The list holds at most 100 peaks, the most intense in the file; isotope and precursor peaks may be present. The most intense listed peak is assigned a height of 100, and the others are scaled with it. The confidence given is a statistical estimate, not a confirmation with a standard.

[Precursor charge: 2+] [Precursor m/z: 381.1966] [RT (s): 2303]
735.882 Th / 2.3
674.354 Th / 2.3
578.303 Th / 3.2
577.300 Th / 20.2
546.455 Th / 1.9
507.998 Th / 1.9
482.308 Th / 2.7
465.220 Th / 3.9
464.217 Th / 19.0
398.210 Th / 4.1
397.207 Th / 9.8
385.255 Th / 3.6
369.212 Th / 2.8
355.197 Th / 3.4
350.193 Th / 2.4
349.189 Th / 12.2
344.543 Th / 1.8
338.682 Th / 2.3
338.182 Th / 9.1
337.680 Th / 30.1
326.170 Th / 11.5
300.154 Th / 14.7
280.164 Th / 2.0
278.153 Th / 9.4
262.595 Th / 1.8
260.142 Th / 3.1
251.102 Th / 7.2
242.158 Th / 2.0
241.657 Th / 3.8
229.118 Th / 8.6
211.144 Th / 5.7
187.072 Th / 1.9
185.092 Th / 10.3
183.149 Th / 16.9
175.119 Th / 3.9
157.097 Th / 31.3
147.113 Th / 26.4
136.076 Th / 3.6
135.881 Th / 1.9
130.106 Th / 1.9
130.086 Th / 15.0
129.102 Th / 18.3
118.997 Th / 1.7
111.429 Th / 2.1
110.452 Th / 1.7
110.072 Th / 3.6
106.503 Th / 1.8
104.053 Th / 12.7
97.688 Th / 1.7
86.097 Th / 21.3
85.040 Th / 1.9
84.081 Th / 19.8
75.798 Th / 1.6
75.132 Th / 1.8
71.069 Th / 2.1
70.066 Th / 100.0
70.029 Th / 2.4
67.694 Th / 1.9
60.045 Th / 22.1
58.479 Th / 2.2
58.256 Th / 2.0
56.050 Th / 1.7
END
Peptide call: SPLDAMK, 99%
Modified residues: none | Elemental formula: C32H56N8O11S | Theoretical neutral mass: 760.3789 Da | Mass error: -0.4 ppm | Cleavages seen: 6 of 6 | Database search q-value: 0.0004 | Organism: Sparus aurata
Peak labels: [(60.045, "a(1)"), (70.066, "imm P"), (71.069, "imm P iso1"), (84.081, "imm K-NH3"), (86.097, "imm L/I"), (104.053, "imm M"), (129.102, "y(1)-H2O"), (130.086, "y(1)-NH3"), (130.106, "y(1)-H2O iso1"), (147.113, "y(1)"), (157.097, "a(2)"), (183.149, "PL-CO internal"), (185.092, "b(2)"), (187.072, "DA internal"), (211.144, "PL internal"), (229.118, "LD internal"), (260.142, "y(2)-H2O"), (278.153, "y(2)"), (280.164, "b(3)-H2O"), (300.154, "LDA internal"), (326.170, "PLD internal"), (337.680, "y(6)^2+"), (338.182, "y(6)^2+ iso1"), (338.682, "y(6)^2+ iso2"), (349.189, "y(3)"), (350.193, "y(3) iso1"), (397.207, "PLDA internal"), (398.210, "PLDA internal iso1"), (464.217, "y(4)"), (465.220, "y(4) iso1"), (577.300, "y(5)"), (578.303, "y(5) iso1"), (674.354, "y(6)")]

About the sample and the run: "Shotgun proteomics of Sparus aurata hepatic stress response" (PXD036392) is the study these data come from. Derived from Sparus aurata. The peptides come from proteins digested with trypsin. MS used: Q Exactive.